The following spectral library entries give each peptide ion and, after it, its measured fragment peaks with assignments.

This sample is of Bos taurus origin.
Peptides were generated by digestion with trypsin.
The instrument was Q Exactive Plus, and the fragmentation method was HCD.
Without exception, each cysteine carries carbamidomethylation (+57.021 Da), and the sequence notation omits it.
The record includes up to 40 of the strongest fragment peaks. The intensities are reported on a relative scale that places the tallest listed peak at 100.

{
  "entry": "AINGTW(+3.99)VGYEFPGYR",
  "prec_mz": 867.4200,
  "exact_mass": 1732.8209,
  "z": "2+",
  "mz": [988.452,704.299,492.258,1087.520,1277.593,157.134,639.326,175.119,768.365,1435.666,255.109,185.128,931.436,475.232,430.194,960.967,120.081,1378.649,1073.023,273.119,136.076,159.092,1044.512,1549.707,172.072,341.145,326.145,299.171,1018.480,169.097,839.370,1379.629,616.274,960.468,129.102,359.155,141.102,329.157,428.157,1260.572],
  "rel": [100,48,42,32,29,26,22,15,15,12,12,12,11,10,10,9,8,8,8,8,8,8,8,7,7,7,7,7,7,7,6,6,6,6,6,6,6,5,5,5],
  "ann": ["y8","","y4","y9","y10","a2","y5","y1","y6","y12","internal NGT-H2O","b2","y7","y4-NH3","","","immonium F","y11","","internal NGT","immonium Y","immonium W","","y13","internal NG","","","b3","","","","b13-NH3","","","","","","","","y10-NH3"]
}
Match probability: 0.90